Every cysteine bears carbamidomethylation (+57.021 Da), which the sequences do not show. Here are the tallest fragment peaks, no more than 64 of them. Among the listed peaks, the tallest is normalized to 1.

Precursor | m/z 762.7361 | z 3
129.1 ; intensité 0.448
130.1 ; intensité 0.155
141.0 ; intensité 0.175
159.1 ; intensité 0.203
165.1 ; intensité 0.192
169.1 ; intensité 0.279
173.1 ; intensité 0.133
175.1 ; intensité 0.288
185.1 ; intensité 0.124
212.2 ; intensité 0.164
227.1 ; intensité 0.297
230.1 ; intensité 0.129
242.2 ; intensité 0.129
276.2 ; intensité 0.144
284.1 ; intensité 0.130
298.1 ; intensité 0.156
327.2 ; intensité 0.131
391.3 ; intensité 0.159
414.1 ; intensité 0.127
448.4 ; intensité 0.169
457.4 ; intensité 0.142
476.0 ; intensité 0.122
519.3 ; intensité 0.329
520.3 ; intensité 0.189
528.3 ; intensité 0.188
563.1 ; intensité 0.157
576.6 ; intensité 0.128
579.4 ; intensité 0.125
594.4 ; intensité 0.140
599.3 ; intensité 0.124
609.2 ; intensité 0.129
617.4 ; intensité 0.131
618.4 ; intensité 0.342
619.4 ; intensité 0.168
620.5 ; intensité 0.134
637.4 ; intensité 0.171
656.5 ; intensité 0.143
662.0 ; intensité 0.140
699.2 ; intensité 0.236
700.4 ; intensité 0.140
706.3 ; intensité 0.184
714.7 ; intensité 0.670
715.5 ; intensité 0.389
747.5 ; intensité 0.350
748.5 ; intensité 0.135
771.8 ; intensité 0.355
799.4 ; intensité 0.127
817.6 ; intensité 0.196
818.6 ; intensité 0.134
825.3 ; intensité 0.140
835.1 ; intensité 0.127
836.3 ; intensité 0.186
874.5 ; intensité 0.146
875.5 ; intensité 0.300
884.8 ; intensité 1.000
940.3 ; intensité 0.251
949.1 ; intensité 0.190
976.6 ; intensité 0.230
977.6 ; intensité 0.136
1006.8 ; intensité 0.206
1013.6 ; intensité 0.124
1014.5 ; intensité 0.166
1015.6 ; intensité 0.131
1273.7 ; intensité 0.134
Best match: ASATTASKVPVPAETQEVAVSSR
Confidence in the match: confident
Competing matches: n/a
Chemical formula: C96H164N28O36
Theoretical neutral mass: 2285.1863 Da
Precursor mass error: +0.1 ppm
Backbone bonds with an ion: 10 of 22
Species: Mus musculus
Measured neutral mass: 2285.186 Da
Stretches of unproven order: A1-S2, T4-V9, P10-V11, P12-E14, A19-S22
Fragment annotation:
884.8,b18^2+
747.5,y7
618.4,y6
519.3,y5
875.5,y8
175.1,y1
976.6,y9
159.1,b2
817.6,b9
706.3,b15^2+
141.0,b2-18
637.4,y12^2+
619.4,y6 13C
212.2,b3-18
977.6,y9 13C
748.5,y7 13C
818.6,b9 13C
1273.7,y12
230.1,b3
799.4,b9-18
414.1,b5-18
835.1,b17^2+
1013.6,b11

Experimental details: The sample material stems from Mus musculus. The protease used was trypsin. Low-resolution MS/MS; allow 0.5 m/z on fragment masses.